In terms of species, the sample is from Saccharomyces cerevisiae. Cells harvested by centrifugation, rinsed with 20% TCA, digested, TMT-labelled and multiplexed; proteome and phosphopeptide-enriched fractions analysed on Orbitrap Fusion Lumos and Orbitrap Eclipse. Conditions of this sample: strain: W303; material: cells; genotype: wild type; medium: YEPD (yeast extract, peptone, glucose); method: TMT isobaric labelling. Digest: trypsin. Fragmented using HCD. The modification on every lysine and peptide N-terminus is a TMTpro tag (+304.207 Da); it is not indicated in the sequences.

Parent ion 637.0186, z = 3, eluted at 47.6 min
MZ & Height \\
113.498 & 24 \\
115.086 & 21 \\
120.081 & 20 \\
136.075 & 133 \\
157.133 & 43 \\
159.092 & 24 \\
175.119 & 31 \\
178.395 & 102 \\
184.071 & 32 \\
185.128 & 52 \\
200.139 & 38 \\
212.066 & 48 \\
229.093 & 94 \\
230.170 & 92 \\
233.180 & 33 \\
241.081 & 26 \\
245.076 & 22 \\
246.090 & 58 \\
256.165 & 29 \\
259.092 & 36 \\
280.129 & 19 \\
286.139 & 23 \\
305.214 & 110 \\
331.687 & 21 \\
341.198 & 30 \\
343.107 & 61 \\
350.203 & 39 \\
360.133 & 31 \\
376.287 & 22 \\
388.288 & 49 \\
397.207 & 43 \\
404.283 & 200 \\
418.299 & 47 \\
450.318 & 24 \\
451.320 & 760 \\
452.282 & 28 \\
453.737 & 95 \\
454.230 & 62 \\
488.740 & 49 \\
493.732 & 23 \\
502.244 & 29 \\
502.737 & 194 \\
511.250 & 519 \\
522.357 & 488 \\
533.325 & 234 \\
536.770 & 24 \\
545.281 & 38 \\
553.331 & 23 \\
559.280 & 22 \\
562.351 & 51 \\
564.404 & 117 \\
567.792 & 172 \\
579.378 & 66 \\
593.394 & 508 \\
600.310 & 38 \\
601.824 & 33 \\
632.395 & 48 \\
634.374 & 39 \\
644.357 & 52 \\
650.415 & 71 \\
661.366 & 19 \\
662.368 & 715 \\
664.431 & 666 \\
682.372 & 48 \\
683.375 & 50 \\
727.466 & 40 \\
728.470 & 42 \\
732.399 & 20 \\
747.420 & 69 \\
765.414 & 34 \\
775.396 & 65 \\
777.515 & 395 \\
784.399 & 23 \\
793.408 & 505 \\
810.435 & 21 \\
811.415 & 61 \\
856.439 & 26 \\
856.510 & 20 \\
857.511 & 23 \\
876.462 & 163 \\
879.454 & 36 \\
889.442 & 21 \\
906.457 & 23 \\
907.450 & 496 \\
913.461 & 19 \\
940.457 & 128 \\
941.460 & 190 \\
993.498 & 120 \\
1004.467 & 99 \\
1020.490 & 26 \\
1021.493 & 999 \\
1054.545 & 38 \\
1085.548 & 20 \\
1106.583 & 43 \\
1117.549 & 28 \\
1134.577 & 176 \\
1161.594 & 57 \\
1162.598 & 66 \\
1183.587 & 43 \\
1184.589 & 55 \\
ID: FTEEEIEYLK, 99%
Mods: only the fixed ones
Mass error: -2.0 ppm
Explained intensity: 18%
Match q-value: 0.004
From protein: Nicotinate phosphoribosyltransferase (NPT1, P39683)
Location: 65-74
Neutral mass: 1908.034 Da
Residues the ladder does not order: none
Matched peaks: y1 451.320, b4-H2O 793.408, Imm-Y 136.075, b5 940.457, y2 564.404, tag ion 305.214, b4 811.415, b3 682.372, y3 727.466, b1 452.282, b2 553.331, Imm-F 120.081, y4 856.510